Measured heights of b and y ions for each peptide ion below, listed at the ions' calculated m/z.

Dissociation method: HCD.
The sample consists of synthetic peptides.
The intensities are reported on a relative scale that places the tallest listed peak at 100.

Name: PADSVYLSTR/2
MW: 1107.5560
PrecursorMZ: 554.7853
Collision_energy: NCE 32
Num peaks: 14
169.10 43 b(2)
175.12 11 y(1)
276.17 3 y(2)
284.12 53 b(3)
363.20 19 y(3)
371.16 26 b(4)
470.22 8 b(5)
476.28 22 y(4)
633.29 2 b(6)
639.35 85 y(5)
738.41 25 y(6)
825.45 47 y(7)
940.47 100 y(8)
1011.51 83 y(9)

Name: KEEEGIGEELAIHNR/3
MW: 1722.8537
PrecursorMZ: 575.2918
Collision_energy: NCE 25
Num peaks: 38
175.12 21 y(1)
213.61 29 y(3)^2
258.14 11 b(2)
270.16 25 y(4)^2
289.16 25 y(2)
305.67 33 y(5)^2
343.67 7 b(6)^2
362.22 38 y(6)^2
387.19 7 b(3)
426.22 93 y(3)
426.74 21 y(7)^2
436.70 8 b(8)^2
491.26 18 y(8)^2
501.22 25 b(9)^2
516.23 7 b(4)
519.77 21 y(9)^2
539.30 77 y(4)
557.77 16 b(10)^2
573.25 8 b(5)
593.29 23 b(11)^2
604.82 24 y(11)^2
610.34 100 y(5)
669.34 20 y(12)^2
686.34 37 b(6)
718.36 17 b(13)^2
723.43 18 y(6)
733.87 44 y(13)^2
743.36 15 b(7)
775.38 30 b(14)^2
798.39 74 y(14)^2
852.47 13 y(7)
872.40 21 b(8)
981.51 6 y(8)
1001.44 53 b(9)
1038.53 9 y(9)
1114.53 13 b(10)
1185.56 15 b(11)
1298.65 6 b(12)

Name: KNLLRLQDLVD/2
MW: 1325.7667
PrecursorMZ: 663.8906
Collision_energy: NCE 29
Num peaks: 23
134.04 2 y(1)
233.11 19 y(2)
243.15 5 b(2)
346.20 2 y(3)
356.23 3 b(3)
369.75 1 b(6)^2
433.78 5 b(7)^2
461.22 1 y(4)
469.31 2 b(4)
491.30 63 b(8)^2
547.84 100 b(9)^2
589.28 1 y(5)
597.37 88 b(10)^2
625.41 6 b(5)
738.50 4 b(6)
858.47 5 y(7)
866.56 8 b(7)
971.55 7 y(8)
981.58 16 b(8)
1084.64 11 y(9)
1094.67 18 b(9)
1193.74 1 b(10)
1198.68 17 y(10)

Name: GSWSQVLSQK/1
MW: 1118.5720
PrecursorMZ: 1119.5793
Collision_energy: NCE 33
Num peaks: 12
147.11 13 y(1)
275.17 24 y(2)
331.14 21 b(3)
362.20 75 y(3)
418.17 36 b(4)
475.29 100 y(4)
546.23 29 b(5)
574.36 57 y(5)
645.30 39 b(6)
702.41 18 y(6)
789.45 20 y(7)
975.53 15 y(8)

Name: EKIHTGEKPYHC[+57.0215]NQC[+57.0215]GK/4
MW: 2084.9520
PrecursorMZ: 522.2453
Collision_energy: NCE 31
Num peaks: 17
147.11 29 y(1)
204.13 27 y(2)
364.16 23 y(3)
383.65 29 y(6)^2
388.50 19 y(9)^3
452.18 23 y(7)^2
493.22 32 y(12)^3
526.90 74 y(13)^3
572.58 100 y(14)^3
582.24 94 y(9)^2
606.27 26 y(5)
610.28 91 y(15)^3
646.29 44 y(10)^2
652.98 24 y(16)^3
739.32 70 y(12)^2
766.30 48 y(6)
789.84 38 y(13)^2

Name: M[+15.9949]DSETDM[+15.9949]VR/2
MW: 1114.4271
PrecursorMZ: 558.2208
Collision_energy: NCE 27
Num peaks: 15
175.12 21 y(1)
263.07 100 b(2)
274.19 11 y(2)
319.15 6 y(5)^2
350.10 24 b(3)
421.22 15 y(3)
427.19 4 y(7)^2
479.14 10 b(4)
536.25 35 y(4)
580.19 4 b(5)
637.30 89 y(5)
695.22 2 b(6)
766.34 55 y(6)
853.37 97 y(7)
968.40 32 y(8)

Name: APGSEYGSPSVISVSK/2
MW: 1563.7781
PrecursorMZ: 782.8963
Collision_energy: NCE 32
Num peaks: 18
147.11 53 y(1)
169.10 52 b(2)
226.12 66 b(3)
234.14 100 y(2)
313.15 26 b(4)
333.21 11 y(3)
420.25 75 y(4)
442.19 20 b(5)
533.33 28 y(5)
747.38 97 y(15)^2
749.31 18 b(8)
816.48 83 y(8)
903.51 29 y(9)
960.54 89 y(10)
1032.46 20 b(11)
1123.60 76 y(11)
1252.64 22 y(12)
1396.70 47 y(14)

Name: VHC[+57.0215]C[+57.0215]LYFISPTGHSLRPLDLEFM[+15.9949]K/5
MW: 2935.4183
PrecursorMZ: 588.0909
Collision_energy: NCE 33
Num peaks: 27
147.11 30 y(1)
237.13 27 b(2)
279.10 5 b(4)^2
294.15 18 y(2)
335.64 8 b(5)^2
397.17 25 b(3)
441.22 20 y(3)
501.27 5 y(12)^3
520.27 8 y(13)^3
553.96 15 y(14)^3
557.20 71 b(4)
570.26 10 y(4)
586.31 88 y(15)^3
615.32 100 y(16)^3
653.01 10 y(17)^3
670.28 82 b(5)
682.87 13 y(11)^2
683.34 23 y(5)
702.03 10 y(18)^3
751.40 14 y(12)^2
779.91 22 y(13)^2
830.43 25 y(14)^2
833.34 43 b(6)
878.96 56 y(15)^2
922.47 59 y(16)^2
979.01 9 y(17)^2
980.41 14 b(7)

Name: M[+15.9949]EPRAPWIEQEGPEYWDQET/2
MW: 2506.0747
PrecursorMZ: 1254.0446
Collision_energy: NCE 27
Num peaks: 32
120.07 6 y(1)
249.11 7 y(2)
277.09 8 b(2)
377.17 21 y(3)
492.19 11 y(4)
530.24 17 b(4)
601.28 32 b(5)
678.27 31 y(5)
698.33 4 b(6)
720.83 6 b(12)^2
769.36 3 b(13)^2
833.88 20 b(14)^2
841.34 17 y(6)
884.41 25 b(7)
915.41 19 b(15)^2
997.49 61 b(8)
1008.45 25 b(16)^2
1065.96 20 b(17)^2
1067.43 27 y(8)
1116.01 66 y(18)^2
1124.45 39 y(9)
1126.54 44 b(9)
1129.99 29 b(18)^2
1194.52 49 b(19)^2
1254.59 100 b(10)
1381.55 10 y(11)
1383.64 59 b(11)
1440.66 41 b(12)
1510.60 7 y(12)
1666.75 25 b(14)
1829.82 24 b(15)
1906.81 5 y(15)

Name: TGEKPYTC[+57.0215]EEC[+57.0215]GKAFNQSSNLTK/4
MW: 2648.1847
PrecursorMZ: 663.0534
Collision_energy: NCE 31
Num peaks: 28
147.11 34 y(1)
159.08 28 b(2)
248.16 37 y(2)
288.12 14 b(3)
361.24 9 y(3)
389.19 17 b(7)^2
475.29 14 y(4)
562.32 35 y(5)
624.95 11 y(16)^3
647.84 30 y(12)^2
649.35 95 y(6)
676.33 44 b(6)
727.86 100 y(13)^2
745.33 14 y(19)^3
777.38 67 b(7)
788.03 18 y(20)^3
792.38 60 y(14)^2
850.05 27 y(22)^3
856.90 55 y(15)^2
879.88 13 b(15)^2
891.45 21 y(8)
936.90 49 b(16)^2
936.91 49 y(16)^2
937.41 68 b(8)
1038.52 30 y(9)
1066.45 22 b(9)
1109.56 35 y(10)
1117.50 25 y(19)^2

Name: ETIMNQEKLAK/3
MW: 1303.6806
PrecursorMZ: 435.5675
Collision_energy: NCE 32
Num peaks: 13
147.11 72 y(1)
218.15 47 y(2)
231.10 8 b(2)
331.23 38 y(3)
358.72 5 y(6)^2
415.74 78 y(7)^2
459.33 31 y(4)
481.26 100 y(8)^2
537.80 15 y(9)^2
588.37 44 y(5)
716.43 42 y(6)
830.47 78 y(7)
961.51 22 y(8)

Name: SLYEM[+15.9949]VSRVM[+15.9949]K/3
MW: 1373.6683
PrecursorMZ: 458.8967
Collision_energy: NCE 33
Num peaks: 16
147.11 97 y(1)
201.12 85 b(2)
294.15 24 y(2)
318.68 6 y(5)^2
368.21 6 y(6)^2
393.22 13 y(3)
441.73 49 y(7)^2
491.74 6 b(8)^2
506.25 68 y(8)^2
549.32 17 y(4)
587.78 75 y(9)^2
636.35 100 y(5)
735.42 91 y(6)
882.45 55 y(7)
982.47 7 b(8)
1011.50 13 y(8)

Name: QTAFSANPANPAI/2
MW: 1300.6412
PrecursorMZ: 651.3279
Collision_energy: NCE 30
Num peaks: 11
132.10 11 y(1)
203.14 10 y(2)
230.11 6 b(2)
300.19 100 y(3)
301.15 5 b(3)
414.23 8 y(4)
448.22 6 b(4)
582.32 13 y(6)
720.33 25 b(7)
888.42 8 b(9)
1002.46 11 b(10)

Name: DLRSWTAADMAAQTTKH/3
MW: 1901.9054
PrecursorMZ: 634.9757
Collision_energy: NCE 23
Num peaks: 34
156.08 100 y(1)
229.12 2 b(2)
284.17 2 y(2)
307.67 3 y(5)^2
343.19 12 y(6)^2
378.70 8 y(7)^2
385.22 6 y(3)
415.71 8 b(7)^2
444.22 14 y(8)^2
451.23 7 b(8)^2
486.27 12 y(4)
501.74 8 y(9)^2
508.74 26 b(9)^2
537.26 6 y(10)^2
572.77 2 y(11)^2
574.26 14 b(10)^2
609.78 17 b(11)^2
614.33 16 y(5)
623.30 20 y(12)^2
645.30 4 b(12)^2
658.33 5 b(5)
685.36 31 y(6)
756.40 21 y(7)
759.38 7 b(6)
759.85 4 y(14)^2
830.42 10 b(7)
874.43 5 b(16)^2
887.44 4 y(8)
901.45 8 b(8)
1002.47 7 y(9)
1016.48 29 b(9)
1147.52 4 b(10)
1218.56 4 b(11)
1417.65 2 b(13)